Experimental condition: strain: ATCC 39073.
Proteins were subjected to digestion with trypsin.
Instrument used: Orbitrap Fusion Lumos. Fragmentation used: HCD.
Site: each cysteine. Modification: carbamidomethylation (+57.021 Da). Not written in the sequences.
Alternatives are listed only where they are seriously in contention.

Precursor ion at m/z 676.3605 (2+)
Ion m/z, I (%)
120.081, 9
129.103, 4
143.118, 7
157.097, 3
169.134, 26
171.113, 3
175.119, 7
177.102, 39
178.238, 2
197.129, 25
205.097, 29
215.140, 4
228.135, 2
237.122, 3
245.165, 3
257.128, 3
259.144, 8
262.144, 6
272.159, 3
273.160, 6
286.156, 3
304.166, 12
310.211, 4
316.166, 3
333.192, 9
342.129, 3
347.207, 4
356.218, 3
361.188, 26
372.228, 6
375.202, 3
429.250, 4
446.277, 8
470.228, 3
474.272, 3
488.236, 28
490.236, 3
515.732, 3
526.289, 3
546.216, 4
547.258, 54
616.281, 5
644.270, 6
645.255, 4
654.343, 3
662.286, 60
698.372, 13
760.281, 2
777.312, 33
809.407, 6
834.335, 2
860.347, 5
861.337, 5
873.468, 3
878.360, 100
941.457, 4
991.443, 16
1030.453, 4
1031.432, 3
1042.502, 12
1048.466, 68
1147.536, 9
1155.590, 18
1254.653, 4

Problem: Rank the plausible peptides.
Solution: {"PVITDQPLPEDK": "99%"}

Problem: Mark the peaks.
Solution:
m/z 129.103: y1-H2O
m/z 169.134: a2
m/z 197.129: b2
m/z 262.144: y2
m/z 310.211: b3
m/z 342.129: int(PED)
m/z 470.228: y4-H2O
m/z 488.236: y4
m/z 526.289: b5
m/z 654.343: b6
m/z 698.372: y6
m/z 809.407: y7-NH3
m/z 941.457: y8
m/z 1042.502: y9
m/z 1155.590: y10
m/z 1254.653: y11